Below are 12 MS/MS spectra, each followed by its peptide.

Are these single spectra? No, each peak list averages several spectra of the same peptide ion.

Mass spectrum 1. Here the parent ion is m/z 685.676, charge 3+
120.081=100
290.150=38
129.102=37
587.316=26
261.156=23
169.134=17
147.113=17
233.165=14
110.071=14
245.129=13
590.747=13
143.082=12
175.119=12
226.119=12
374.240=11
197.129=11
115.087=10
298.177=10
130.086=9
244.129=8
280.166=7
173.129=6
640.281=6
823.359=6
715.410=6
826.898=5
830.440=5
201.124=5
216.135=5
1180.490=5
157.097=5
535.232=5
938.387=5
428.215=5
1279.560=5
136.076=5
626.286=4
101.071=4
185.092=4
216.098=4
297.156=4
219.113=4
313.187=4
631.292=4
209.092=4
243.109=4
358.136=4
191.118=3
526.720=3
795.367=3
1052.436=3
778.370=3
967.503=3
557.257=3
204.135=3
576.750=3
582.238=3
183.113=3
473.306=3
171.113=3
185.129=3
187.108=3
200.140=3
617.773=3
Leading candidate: AAFIPSKDEEHN[Deamidated]NQVLNK
ID confidence: 0.90
Other possibilities: AAFIPSKDEEHNN[Deamidated]QVLNK 0.05
The site of the modification is ambiguous.
Modified residues: deamidation on N12
Formula: C89H139N25O31
Bond coverage: 12 of 17
Annotated peaks for the first candidate:
147.113  y1
261.156  y2
374.240  y3
473.306  y4
967.503  y8
778.370  y13++
826.898  y14++
143.082  b2
290.150  b3
587.316  b6
715.410  b7
830.440  b8
129.102  y1-H2O
130.086  y1-NH3
244.129  y2-NH3
115.087  a2
157.097  int(PS-CO)
185.092  int(PS)
191.118  int(AF-CO)
216.135  int(SK)
219.113  int(AF)
243.109  int(NQ)
280.166  int(IPS-H2O)
298.177  int(IPS)
313.187  int(PSK)
358.136  int(N[Deamidated]NQ)
428.215  int(PSKD)
557.257  int(PSKDE)
101.071  imm. Q
110.071  imm. H
120.081  imm. F

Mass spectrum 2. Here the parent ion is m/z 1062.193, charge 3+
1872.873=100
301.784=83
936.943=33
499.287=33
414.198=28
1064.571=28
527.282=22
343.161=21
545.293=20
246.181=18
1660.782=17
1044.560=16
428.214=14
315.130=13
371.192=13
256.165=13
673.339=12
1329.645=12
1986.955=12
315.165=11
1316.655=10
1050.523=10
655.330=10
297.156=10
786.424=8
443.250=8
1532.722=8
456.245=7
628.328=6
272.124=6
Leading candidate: AIADGVTETEVLLPDGASEHDYSLRPSDVK
ID confidence: 0.90
Modified residues: none
Formula: C137H218N36O51
Bond coverage: 12 of 29
Annotated peaks:
246.181  y2
545.293  y5
1064.571  y9
1316.655  y11
1532.722  y13
1660.782  y15
1872.873  y17
936.943  y17++
1329.645  y24++
256.165  b3
371.192  b4
428.214  b5
527.282  b6
628.328  b7
499.287  a6
272.124  int(DGV)
343.161  int(ADGV)
443.250  int(TEVL)

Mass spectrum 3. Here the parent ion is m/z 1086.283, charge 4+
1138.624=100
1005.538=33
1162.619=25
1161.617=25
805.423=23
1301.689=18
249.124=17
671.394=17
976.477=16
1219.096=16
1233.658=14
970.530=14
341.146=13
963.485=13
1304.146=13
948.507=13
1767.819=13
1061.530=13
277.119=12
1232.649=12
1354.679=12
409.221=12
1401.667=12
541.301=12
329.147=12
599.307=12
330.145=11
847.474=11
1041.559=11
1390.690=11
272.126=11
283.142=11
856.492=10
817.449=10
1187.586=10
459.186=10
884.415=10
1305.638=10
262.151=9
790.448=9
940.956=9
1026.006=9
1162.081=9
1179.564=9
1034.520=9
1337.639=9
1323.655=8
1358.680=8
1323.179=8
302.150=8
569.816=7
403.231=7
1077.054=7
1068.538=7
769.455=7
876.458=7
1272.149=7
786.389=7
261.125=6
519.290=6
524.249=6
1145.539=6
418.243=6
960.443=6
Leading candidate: ALYTN[Deamidated]PAQAREFAEATGIDSLAVAIGTAHGM[Oxidation]YASAPALDFSR
ID confidence: 0.90
Modified residues: deamidation on N5 and oxidation on M31
Formula: C191H293N51O63S
Bond coverage: 18 of 41
Annotated peaks:
262.151  y2
409.221  y3
524.249  y4
805.423  y7
876.458  y8
963.485  y9
1034.520  y10
599.307  y11++
1401.667  y13
1767.819  y17
884.415  y17++
940.956  y18++
976.477  y19++
1026.006  y20++
1061.530  y21++
1219.096  y24++
1304.146  y26++
1354.679  y27++
1068.538  y41++++
1179.564  y11-H2O
1337.639  y13-CH4SO
1272.149  y26-CH4SO++
1187.586  b23-NH3++
1358.680  b27-NH3++
272.126  int(AEA)

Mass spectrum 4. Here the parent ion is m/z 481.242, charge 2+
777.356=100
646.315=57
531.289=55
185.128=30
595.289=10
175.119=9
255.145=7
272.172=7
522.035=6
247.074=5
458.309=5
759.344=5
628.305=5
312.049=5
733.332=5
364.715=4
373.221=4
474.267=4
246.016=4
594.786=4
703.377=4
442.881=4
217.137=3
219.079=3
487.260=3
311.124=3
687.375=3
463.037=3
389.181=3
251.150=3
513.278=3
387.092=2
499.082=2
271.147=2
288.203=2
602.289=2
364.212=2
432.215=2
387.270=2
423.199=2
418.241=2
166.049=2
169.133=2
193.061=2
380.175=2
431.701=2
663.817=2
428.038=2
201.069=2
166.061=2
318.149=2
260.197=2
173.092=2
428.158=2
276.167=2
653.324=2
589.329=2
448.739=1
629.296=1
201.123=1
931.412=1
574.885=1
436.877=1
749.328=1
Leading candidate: AIMDGTTPR
ID confidence: 0.99
Modified residues: none
Formula: C39H68N12O14S
Bond coverage: 7 of 8
Annotated peaks:
175.119  y1
272.172  y2
373.221  y3
474.267  y4
531.289  y5
646.315  y6
777.356  y7
389.181  y7++
185.128  b2
255.145  y2-NH3
513.278  y5-H2O
628.305  y6-H2O
759.344  y7-H2O
380.175  y7-H2O++
219.079  int(MD-CO)
247.074  int(MD)

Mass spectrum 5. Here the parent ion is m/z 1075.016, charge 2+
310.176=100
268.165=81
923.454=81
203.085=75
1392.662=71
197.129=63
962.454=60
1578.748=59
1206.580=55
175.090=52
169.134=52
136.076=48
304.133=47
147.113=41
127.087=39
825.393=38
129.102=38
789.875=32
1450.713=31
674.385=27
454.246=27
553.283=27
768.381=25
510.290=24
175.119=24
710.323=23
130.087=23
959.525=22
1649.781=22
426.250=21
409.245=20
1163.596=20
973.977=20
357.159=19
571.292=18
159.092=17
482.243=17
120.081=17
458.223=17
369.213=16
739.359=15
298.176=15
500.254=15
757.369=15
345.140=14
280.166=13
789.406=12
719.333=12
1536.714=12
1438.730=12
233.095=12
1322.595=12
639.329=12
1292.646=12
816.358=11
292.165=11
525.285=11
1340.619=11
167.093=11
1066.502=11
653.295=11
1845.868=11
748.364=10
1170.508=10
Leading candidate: AMTPVAWWMLHEETVYKG
ID confidence: 0.90
Modified residues: none
Formula: C100H145N23O26S2
Bond coverage: 8 of 17
Annotated peaks:
825.393  y7
962.454  y8
1206.580  y10
1392.662  y11
1578.748  y12
789.875  y12++
1649.781  y13
923.454  y15++
973.977  y16++
203.085  b2
304.133  b3
500.254  b5
571.292  b6
757.369  b7
482.243  b5-H2O
553.283  b6-H2O
739.359  b7-H2O
175.090  a2
1066.502  p-NH3++
169.134  int(PV-CO)
197.129  int(PV)
233.095  int(MT)
268.165  int(PVA)
280.166  int(TPV-H2O)
292.165  int(YK)
298.176  int(TPV)
369.213  int(TPVA)
454.246  int(PVAW)
136.076  imm. Y
159.092  imm. W

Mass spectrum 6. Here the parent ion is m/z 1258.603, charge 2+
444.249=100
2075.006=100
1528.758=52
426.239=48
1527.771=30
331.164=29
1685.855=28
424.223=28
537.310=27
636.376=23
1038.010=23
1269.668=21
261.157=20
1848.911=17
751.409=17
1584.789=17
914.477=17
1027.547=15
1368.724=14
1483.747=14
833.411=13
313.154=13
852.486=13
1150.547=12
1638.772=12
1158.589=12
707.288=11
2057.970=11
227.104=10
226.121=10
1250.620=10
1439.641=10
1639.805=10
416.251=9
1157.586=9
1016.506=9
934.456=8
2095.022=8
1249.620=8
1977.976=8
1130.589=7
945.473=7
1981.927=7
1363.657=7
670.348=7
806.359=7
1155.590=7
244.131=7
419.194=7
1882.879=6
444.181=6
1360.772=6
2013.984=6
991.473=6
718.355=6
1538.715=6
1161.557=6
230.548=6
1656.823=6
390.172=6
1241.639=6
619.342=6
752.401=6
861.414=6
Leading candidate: AEFGVDELQPWDIAYYSEKQK
ID confidence: 0.90
Modified residues: none
Formula: C116H166N26O37
Bond coverage: 6 of 20
Annotated peaks:
619.342  y5
945.473  y7
1016.506  y8
1527.771  y12
1158.589  y19++
861.414  b8
1638.772  y13-NH3
2095.022  y17-NH3
1483.747  b13-NH3
833.411  a8
1249.620  p-H2O++
1528.758  y12 isotope

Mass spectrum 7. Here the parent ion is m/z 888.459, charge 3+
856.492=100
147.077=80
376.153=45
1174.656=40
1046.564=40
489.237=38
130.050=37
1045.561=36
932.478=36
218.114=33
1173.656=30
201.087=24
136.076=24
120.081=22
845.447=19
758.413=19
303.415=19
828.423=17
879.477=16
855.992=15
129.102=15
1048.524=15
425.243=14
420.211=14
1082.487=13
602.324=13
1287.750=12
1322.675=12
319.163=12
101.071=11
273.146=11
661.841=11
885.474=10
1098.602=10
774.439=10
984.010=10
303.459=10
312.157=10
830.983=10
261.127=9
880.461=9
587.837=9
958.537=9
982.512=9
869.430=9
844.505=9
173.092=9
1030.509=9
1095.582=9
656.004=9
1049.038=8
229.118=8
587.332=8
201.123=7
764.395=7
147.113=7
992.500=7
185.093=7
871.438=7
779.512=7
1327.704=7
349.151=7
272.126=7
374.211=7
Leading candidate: AEASTLQQRLQTEAQLQSFITTAQ
ID confidence: 0.90
Modified residues: none
Formula: C113H187N33O41
Bond coverage: 11 of 23
Annotated peaks:
147.077  y1
218.114  y2
319.163  y3
420.211  y4
201.087  b2
272.126  b3
1098.602  b10
1327.704  b12
764.395  b14++
828.423  b15++
992.500  b18++
130.050  y1-NH3
984.010  b18-NH3++
173.092  a2
101.071  imm. Q
120.081  imm. F

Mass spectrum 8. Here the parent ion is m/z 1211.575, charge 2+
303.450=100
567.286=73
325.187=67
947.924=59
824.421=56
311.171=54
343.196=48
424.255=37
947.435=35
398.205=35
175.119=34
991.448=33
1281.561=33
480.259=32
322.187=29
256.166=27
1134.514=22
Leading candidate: AAISVSPTDWLM[Oxidation]M[Oxidation]YGSISSAFR
ID confidence: 0.90
Modified residues: oxidation on M12 and oxidation on M13
Formula: C107H164N26O34S2
Bond coverage: 10 of 21
Annotated peaks:
175.119  y1
322.187  y2
480.259  y4
567.286  y5
824.421  y8
1134.514  y10
1281.561  y11
947.435  y16++
256.166  b3
343.196  b4
325.187  b4-H2O
424.255  b5-H2O
947.924  y16++ isotope

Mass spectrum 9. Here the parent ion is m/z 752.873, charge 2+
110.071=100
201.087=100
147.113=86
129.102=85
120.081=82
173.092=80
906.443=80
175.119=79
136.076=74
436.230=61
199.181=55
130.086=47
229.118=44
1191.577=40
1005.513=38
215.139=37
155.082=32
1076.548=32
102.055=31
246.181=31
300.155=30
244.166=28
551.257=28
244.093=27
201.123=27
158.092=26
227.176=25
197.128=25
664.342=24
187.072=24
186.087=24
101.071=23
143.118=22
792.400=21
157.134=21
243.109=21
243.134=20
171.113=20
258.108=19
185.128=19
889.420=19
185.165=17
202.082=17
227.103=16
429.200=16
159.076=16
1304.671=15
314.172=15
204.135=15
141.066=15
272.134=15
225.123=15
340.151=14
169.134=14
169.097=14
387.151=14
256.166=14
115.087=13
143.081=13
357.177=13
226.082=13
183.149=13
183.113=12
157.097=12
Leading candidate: AELDAVNQLDFNR
ID confidence: 0.99
Modified residues: none
Formula: C64H101N19O23
Bond coverage: 10 of 12
Annotated peaks:
175.119  y1
436.230  y3
551.257  y4
664.342  y5
792.400  y6
906.443  y7
1005.513  y8
1076.548  y9
1191.577  y10
1304.671  y11
201.087  b2
314.172  b3
429.200  b4
158.092  y1-NH3
272.134  y2-NH3
889.420  y7-NH3
173.092  a2
300.155  int(LDA)
357.177  int(QLD)
101.071  imm. Q
102.055  imm. E
120.081  imm. F

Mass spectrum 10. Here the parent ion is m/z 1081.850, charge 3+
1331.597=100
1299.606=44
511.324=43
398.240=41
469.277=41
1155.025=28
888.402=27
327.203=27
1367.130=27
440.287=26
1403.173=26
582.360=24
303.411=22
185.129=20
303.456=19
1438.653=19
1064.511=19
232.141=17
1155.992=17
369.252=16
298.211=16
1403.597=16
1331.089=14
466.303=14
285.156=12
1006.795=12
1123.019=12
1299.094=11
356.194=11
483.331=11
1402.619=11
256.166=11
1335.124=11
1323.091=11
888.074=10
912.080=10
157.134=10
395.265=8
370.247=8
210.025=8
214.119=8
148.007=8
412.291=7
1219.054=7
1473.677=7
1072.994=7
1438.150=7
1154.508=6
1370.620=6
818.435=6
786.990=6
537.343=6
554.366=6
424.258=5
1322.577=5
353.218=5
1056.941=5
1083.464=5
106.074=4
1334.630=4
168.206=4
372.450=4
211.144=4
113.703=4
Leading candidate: AILAAAAPQQPVASTQSEADRIM[Oxidation]AC[Carbamidomethyl]EEAN[Deamidated]GR
ID confidence: 0.90
Modified residues: oxidation on M23, carbamidomethylation on C25 and deamidation on N29
Formula: C132H219N41O50S2
Bond coverage: 10 of 30
Annotated peaks:
232.141  y2
1056.941  y19++
1155.025  y21++
1219.054  y22++
1331.597  y24++
1367.130  y25++
1402.619  y26++
1438.150  y27++
1473.677  y28++
185.129  b2
298.211  b3
369.252  b4
440.287  b5
511.324  b6
582.360  b7
1123.019  y21-CH4SO++
1299.606  y24-CH4SO++
1322.577  y24-H2O++
1323.091  y24-NH3++
1335.124  y25-CH4SO++
1370.620  y26-CH4SO++
157.134  a2
412.291  a5
483.331  a6
554.366  a7
214.119  int(AAA)
256.166  int(LAA)
285.156  int(AAAA)
327.203  int(LAAA)
1438.653  y27++ isotope

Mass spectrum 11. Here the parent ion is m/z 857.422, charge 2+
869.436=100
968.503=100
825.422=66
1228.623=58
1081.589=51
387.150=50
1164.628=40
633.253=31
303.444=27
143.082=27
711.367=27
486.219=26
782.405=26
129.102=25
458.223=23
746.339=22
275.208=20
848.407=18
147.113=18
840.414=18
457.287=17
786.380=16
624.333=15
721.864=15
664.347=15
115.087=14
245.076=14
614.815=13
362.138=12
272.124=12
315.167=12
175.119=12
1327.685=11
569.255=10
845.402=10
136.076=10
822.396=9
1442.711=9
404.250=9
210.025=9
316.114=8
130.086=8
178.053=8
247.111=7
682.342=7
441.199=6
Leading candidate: AAEDVM[Oxidation]IVSASGYEKK
ID confidence: 0.99
Modified residues: oxidation on M6
Formula: C73H120N18O27S
Bond coverage: 13 of 15
Annotated peaks:
147.113  y1
275.208  y2
404.250  y3
624.333  y5
711.367  y6
782.405  y7
869.436  y8
968.503  y9
1081.589  y10
1228.623  y11
614.815  y11++
1327.685  y12
664.347  y12++
1442.711  y13
721.864  y13++
786.380  y14++
143.082  b2
272.124  b3
387.150  b4
486.219  b5
633.253  b6
746.339  b7
845.402  b8
129.102  y1-H2O
130.086  y1-NH3
1164.628  y11-CH4SO
569.255  b6-CH4SO
682.342  b7-CH4SO
115.087  a2
458.223  a5
825.422  p-CH4SO++
848.407  p-H2O++
245.076  int(ED)
247.111  int(VM[Oxidation])
316.114  int(AED)
362.138  int(DVM[Oxidation])
136.076  imm. Y

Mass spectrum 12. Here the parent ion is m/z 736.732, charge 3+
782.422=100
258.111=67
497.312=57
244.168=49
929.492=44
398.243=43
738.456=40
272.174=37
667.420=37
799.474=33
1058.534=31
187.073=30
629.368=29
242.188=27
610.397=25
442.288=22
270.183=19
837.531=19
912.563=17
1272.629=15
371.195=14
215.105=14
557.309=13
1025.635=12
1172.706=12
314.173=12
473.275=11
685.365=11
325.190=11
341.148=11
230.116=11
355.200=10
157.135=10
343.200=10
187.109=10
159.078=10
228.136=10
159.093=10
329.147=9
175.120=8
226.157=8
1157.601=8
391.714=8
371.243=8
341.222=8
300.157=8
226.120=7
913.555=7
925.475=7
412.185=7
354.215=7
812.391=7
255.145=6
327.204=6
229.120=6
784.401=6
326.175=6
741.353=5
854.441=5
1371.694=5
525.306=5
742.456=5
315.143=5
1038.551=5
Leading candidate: ADALAGWVN[Deamidated]HFLLGLGVTQPK
ID confidence: 0.99
Modified residues: deamidation on N9
Formula: C103H158N26O28
Bond coverage: 12 of 20
Annotated peaks:
244.168  y2
473.275  y4
629.368  y6
742.456  y7
799.474  y8
912.563  y9
1025.635  y10
1172.706  y11
187.073  b2
258.111  b3
371.195  b4
784.401  b8
226.157  y2-H2O
354.215  y3-H2O
355.200  y3-NH3
228.136  y4-H2O++
159.078  a2
230.116  a3
343.200  a4
270.183  int(LGV)
300.157  int(DAL)
315.143  int(AGW)
327.204  int(GLGV)
341.222  int(LGLG)
159.093  imm. W
913.555  y9 isotope

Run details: Source organism: Escherichia coli. Fragmented by HCD.